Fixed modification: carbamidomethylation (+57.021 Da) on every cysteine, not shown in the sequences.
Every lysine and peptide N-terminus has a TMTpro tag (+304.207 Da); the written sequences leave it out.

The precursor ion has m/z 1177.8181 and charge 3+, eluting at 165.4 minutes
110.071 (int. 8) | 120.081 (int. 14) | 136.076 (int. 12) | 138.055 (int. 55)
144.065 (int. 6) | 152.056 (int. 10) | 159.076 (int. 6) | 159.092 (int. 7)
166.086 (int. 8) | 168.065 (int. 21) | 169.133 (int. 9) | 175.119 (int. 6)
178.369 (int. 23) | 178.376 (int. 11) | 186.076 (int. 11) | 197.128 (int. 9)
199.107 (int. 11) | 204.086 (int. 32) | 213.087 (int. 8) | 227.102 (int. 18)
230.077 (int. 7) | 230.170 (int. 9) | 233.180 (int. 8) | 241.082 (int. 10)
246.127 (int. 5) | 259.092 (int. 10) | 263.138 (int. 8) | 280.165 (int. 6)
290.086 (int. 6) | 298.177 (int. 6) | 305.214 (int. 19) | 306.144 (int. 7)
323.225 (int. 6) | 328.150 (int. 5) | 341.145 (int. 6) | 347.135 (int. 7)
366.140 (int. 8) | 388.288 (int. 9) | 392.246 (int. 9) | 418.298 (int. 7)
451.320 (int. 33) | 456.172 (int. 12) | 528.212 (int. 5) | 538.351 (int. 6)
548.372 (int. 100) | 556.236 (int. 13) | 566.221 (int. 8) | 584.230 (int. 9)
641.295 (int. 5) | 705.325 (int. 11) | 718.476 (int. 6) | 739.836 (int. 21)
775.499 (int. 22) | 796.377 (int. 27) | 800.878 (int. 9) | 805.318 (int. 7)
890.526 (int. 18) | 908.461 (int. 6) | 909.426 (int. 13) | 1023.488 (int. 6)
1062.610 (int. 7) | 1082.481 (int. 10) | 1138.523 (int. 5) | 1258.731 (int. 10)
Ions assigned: y1 +F at 166.086, y5 at 584.230, b1 +S at 392.246, b7 at 908.461, b8 +D at 1023.488, b9 +D at 1138.523, b11 2+ +RD at 705.325, y3-H2O at 306.144, y5-H2O at 566.221, b12-H3PO4 2+ at 739.836, b13-H3PO4 2+ at 796.377, b15-H3PO4 2+ at 909.426, b17-H3PO4 2+ at 1082.481, immonium F at 120.081, immonium W at 159.092, whole tag at 305.214
Leading candidate: SGSGSIDDDRDS[Phospho]LPEWCLEDAEEEMGTF (prob. 90%)
Chemical formula: C137[13C]7H217N34[15N]2O61PS2
Monoisotopic mass: 3530.4339 Da
Bond coverage: 7 of 27
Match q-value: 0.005
Protein: GRB10-interacting GYF protein 2 (Gigyf2, Q6Y7W8)
Location: 274-301
Protein's organism: Mus musculus
Cleavage: one end was not made by the enzyme
Order not shown by the fragments: G2-D7, R10-D11, S12-E23, E24-T27

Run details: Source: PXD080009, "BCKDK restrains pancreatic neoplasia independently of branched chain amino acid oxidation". The sample comes from Mus musculus. The sample: material: pancreas tissue; extract: phosphopeptide enrichment (Fe-NTA). Proteolysis was carried out with trypsin. The spectra come from Orbitrap Fusion Lumos, and fragmentation was by HCD.